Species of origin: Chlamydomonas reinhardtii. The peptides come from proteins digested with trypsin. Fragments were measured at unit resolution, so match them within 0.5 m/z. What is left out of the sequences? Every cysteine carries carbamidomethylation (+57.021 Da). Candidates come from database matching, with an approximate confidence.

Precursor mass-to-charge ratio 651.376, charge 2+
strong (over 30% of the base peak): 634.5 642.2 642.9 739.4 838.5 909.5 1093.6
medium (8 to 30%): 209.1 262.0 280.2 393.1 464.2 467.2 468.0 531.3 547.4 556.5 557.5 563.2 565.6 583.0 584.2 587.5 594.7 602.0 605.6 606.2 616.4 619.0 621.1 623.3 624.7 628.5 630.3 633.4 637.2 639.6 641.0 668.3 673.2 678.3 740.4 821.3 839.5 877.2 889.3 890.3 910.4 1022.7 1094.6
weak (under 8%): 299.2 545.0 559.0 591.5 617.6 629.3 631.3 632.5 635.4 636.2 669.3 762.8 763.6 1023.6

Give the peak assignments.
b2 209.1
b3-18 262.0
b3 280.2
b4 393.1
b5 464.2
y5 531.3
y11^2+ 547.4
b6 563.2
y12^2+ 583.0
b7-18 616.4
b7 634.5
b7 isotope 635.4
precursor-18^2+ 642.2
y6 668.3
y6 isotope 669.3
y7 739.4
y7 isotope 740.4
y8 838.5
y8 isotope 839.5
y9 909.5
y9 isotope 910.4
y10 1022.7
y10 isotope 1023.6
y11 1093.6
y11 isotope 1094.6

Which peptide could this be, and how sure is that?
* HAALAVAHTAALR (high)

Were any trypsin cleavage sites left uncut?
None were missed.